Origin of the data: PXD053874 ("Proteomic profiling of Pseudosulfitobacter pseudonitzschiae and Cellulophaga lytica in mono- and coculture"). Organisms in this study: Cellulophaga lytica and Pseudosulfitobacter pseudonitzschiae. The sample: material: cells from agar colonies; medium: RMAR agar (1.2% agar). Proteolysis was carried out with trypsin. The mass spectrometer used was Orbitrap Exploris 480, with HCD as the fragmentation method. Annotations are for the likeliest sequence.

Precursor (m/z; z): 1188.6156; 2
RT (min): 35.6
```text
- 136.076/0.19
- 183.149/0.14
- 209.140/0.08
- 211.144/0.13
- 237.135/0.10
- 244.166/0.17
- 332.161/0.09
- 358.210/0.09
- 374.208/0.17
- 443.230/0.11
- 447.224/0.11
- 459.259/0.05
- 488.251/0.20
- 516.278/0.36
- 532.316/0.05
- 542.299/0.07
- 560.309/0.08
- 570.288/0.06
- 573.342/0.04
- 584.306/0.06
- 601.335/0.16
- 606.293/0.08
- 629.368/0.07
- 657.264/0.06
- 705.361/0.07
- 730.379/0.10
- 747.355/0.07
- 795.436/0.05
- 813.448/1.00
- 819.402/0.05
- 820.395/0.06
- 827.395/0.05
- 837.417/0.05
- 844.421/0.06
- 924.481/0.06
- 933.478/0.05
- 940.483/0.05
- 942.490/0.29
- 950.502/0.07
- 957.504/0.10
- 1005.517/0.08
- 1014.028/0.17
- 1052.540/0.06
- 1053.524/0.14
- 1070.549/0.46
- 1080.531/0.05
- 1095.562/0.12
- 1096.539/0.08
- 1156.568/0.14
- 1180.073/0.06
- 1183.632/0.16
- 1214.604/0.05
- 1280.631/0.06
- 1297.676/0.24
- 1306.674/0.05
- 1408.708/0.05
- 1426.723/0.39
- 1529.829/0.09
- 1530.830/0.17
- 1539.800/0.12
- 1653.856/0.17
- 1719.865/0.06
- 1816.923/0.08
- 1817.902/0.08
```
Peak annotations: 136.076 is imm(Y), 183.149 is internal PI-CO, 211.144 is internal PI, 244.166 is y2, 332.161 is b3-H2O, 358.210 is y3, 374.208 is internal YPI, 447.224 is b4, 459.259 is y4, 488.251 is internal PIYN, 516.278 is y5, 532.316 is a5, 542.299 is b5-H2O, 560.309 is b5, 570.288 is internal PSIGTN, 601.335 is internal PIYNI, 629.368 is y6, 705.361 is b6-H2O, 730.379 is internal PIYNIE, 795.436 is y8-H2O, 813.448 is y8, 819.402 is b7-H2O, 820.395 is b7-NH3, 837.417 is b7, 924.481 is y9-H2O, 933.478 is b8-NH3, 942.490 is y9, 950.502 is b8, 1005.517 is y18-NH3++, 1014.028 is y18++, 1052.540 is y10-H2O, 1053.524 is y10-NH3, 1070.549 is y10, 1095.562 is y19++, 1183.632 is y11, 1297.676 is y12, 1306.674 is b11, 1408.708 is y13-H2O, 1426.723 is y13, 1539.800 is y14, 1653.856 is y15, 1816.923 is y16
Top hit: VSYPIYNIENIQEPSIGTNPK (confidence 99%)
Mods: none | Formula: C107H166N26O35 | Precursor error: +6.6 ppm | Intensity explained: 79% | Bonds covered: 17 of 20 | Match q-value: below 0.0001 | Stretches of unproven order: V1-S2, P14-S15, P20-K21